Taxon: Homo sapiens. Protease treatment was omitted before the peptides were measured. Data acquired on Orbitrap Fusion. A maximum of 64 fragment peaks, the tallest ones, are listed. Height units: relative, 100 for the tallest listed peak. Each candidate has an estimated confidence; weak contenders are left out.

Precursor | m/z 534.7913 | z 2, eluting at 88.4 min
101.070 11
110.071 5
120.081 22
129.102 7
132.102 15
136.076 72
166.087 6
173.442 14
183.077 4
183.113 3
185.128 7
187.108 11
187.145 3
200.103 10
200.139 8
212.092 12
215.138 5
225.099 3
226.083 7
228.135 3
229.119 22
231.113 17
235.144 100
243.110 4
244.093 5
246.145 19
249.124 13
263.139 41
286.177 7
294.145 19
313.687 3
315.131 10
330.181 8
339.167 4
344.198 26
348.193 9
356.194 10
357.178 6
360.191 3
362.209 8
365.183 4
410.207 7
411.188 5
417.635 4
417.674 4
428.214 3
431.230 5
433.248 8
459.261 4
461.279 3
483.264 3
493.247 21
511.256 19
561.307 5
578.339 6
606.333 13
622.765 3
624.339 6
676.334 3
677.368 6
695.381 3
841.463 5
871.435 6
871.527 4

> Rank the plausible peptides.
1. YVFTLAQNL (prob. 0.99)

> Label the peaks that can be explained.
101.070 imm(Q)
120.081 imm(F)
132.102 y1
136.076 imm(Y)
185.128 internal LA
187.145 internal TL-CO
200.103 internal AQ
215.138 internal TL
228.135 y2-H2O
229.119 y2-NH3
231.113 internal FT-H2O
235.144 a2
243.110 internal QN
246.145 y2
249.124 internal FT
263.139 b2
286.177 internal TLA
330.181 internal VFT-H2O
344.198 internal FTL-H2O
348.193 internal VFT
356.194 y3-H2O
357.178 y3-NH3
362.209 internal FTL
410.207 b3
428.214 y4-NH3
433.248 internal FTLA
461.279 internal VFTL
493.247 b4-H2O
511.256 b4
606.333 b5-H2O
624.339 b5
677.368 b6-H2O
695.381 b6

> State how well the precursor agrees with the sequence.
The theoretical value, m/z 534.7898, yields a relative error of +2.7 ppm.